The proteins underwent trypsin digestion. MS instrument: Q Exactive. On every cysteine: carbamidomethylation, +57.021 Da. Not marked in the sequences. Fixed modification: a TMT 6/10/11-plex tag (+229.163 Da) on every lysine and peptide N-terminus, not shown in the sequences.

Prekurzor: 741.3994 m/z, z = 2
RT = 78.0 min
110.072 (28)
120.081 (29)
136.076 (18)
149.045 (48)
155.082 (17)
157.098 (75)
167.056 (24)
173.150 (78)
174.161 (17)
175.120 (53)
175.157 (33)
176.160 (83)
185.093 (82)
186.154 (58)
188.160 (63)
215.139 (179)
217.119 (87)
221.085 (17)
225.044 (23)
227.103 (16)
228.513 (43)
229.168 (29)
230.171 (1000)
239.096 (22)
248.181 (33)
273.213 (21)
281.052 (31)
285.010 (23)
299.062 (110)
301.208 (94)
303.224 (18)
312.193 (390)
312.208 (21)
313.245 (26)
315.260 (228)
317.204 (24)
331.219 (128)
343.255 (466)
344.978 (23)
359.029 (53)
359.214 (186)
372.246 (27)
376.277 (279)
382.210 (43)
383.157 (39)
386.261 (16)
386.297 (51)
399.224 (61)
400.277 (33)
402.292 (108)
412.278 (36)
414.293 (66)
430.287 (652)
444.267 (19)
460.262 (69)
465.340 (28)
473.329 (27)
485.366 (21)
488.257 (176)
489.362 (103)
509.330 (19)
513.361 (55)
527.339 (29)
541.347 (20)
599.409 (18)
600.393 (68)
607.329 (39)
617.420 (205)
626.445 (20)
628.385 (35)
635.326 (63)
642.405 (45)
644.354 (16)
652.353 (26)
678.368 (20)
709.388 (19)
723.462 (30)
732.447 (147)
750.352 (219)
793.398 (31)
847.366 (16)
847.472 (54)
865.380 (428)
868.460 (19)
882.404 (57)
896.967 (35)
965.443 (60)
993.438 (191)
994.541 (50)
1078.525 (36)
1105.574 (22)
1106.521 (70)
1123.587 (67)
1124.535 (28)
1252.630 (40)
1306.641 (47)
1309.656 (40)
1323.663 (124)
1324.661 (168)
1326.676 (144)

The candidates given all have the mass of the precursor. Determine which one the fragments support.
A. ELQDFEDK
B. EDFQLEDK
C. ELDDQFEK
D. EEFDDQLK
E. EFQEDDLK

D
For the b and y ions, the match counts are 4 for A, 4 for B, 4 for C, 14 for D and 6 for E.

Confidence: 0.99
Identified fragments:
230.171 whole tag
865.380 b5+
376.277 y1+
750.352 b4+
617.420 y3+
993.438 b6+
359.214 b1+
488.257 b2+
732.447 y4+
331.219 a1+
489.362 y2+
1106.521 b7+
460.262 a2+
600.393 y3-NH3+
1123.587 y7+
635.326 b3+
965.443 a6+
847.472 y5+
994.541 y6+
607.329 a3+
1078.525 a7+
120.081 imm. F
1105.574 y7-H2O+
599.409 y3-H2O+
847.366 b5-H2O+